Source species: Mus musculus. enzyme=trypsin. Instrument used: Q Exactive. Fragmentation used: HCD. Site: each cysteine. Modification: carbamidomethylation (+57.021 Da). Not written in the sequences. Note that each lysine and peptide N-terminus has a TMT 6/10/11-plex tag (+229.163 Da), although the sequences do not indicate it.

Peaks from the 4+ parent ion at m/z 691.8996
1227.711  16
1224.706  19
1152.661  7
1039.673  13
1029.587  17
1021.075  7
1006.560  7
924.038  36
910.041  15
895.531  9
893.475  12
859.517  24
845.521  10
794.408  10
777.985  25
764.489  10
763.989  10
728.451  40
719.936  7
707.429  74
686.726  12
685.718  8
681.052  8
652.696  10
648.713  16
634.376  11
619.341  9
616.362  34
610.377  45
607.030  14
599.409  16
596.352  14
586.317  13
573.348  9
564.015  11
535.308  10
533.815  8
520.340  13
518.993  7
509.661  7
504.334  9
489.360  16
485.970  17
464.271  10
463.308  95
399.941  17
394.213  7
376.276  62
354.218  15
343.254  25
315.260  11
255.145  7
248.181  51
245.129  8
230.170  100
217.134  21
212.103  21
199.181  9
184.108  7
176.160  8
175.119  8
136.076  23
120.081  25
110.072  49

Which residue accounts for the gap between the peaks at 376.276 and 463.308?
Taking the difference yields 87.032, in agreement with serine (S), residue mass 87.032.

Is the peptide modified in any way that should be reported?
Negative.

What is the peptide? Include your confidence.
LLLRKDEEVYEPNPFSK
Estimated confidence: near certain, 99%

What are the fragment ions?
376.28: y1
463.31: y2
610.38: y3
707.43: y4
354.22: y4++
343.25: b1
599.41: b6++
399.94: b6+++
728.45: b8++
485.97: b8+++
777.99: b9++
518.99: b9+++
859.52: b10++
573.35: b10+++
924.04: b11++
616.36: b11+++
648.71: b12+++
1029.59: b13++
686.73: b13+++
719.94: b8-NH3++
1021.08: b13-NH3++
315.26: a1
184.11: int. PN-CO
212.10: int. PN
217.13: int. PF-CO
245.13: int. PF
120.08: immonium F
136.08: immonium Y
230.17: whole tag

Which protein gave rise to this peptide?
Muscular LMNA-interacting protein (Mlip, Q5FW52), residues 852 to 868.

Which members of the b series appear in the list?
b1, b6, b8, b9, b10, b11, b12 and b13.